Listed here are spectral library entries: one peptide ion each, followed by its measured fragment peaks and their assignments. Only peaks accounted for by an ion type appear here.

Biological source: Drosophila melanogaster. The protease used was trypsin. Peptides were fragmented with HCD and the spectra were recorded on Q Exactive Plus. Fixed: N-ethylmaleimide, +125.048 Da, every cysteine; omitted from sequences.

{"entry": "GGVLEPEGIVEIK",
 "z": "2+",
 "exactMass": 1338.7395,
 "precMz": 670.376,
 "mass_to_charge": [129.10, 147.11, 186.12, 214.12, 215.14, 243.13, 260.20, 299.21, 327.20, 389.24, 428.25, 442.76, 456.25, 488.31, 625.32, 658.42, 884.51, 995.54, 1013.55, 1126.64],
 "I": [12, 10, 9, 46, 15, 21, 6, 9, 12, 6, 12, 19, 7, 9, 10, 7, 100, 7, 18, 10],
 "label": ["y1-H2O", "y1", "a3", "b3", "int. LE-CO", "int. LE", "y2", "a4", "b4", "y3", "a5", "y8++", "b5", "y4", "int. PEGIVE", "y6", "y8", "y9-H2O", "y9", "y10"]}
Confidence: 99%

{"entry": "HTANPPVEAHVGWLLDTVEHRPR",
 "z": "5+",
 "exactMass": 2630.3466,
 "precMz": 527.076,
 "mass_to_charge": [201.12, 229.12, 239.11, 283.17, 406.18, 424.19, 447.75, 505.26, 521.25, 552.80, 561.80, 618.35, 639.00, 672.03, 704.38, 739.90, 789.43, 857.96, 893.48, 958.00],
 "I": [47, 19, 21, 14, 16, 100, 38, 48, 12, 30, 55, 13, 14, 39, 61, 70, 25, 13, 21, 17],
 "label": ["int. TV", "int. VE", "b2", "y4++", "b4-H2O", "b4", "y7++", "y8++", "b5", "y9-H2O++", "y9++", "y10++", "y16+++", "y17+++", "y18+++", "y12++", "y13++", "y14++", "y15++", "y16++"]}
Confidence: 99%

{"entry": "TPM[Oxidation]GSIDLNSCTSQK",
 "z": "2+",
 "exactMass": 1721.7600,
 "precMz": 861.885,
 "mass_to_charge": [129.10, 130.09, 147.11, 171.11, 199.11, 362.20, 403.16, 472.19, 585.27, 691.31, 778.34, 779.37, 811.36, 829.89, 852.88, 892.39, 1005.47, 1120.49, 1233.58, 1320.61, 1377.63, 1460.67, 1524.67],
 "I": [49, 20, 25, 28, 24, 20, 14, 14, 17, 15, 21, 38, 82, 100, 33, 31, 31, 67, 31, 19, 62, 16, 15],
 "label": ["y1-H2O", "y1-NH3", "y1", "a2", "b2", "y3", "b4", "b5-H2O", "b6-H2O", "y5", "y6", "y14-CH4SO++", "y14++", "precursor-CH4SO++", "precursor-H2O++", "y7", "y8", "y9", "y10", "y11", "y12", "y13-CH4SO", "y13"]}
Confidence: 99%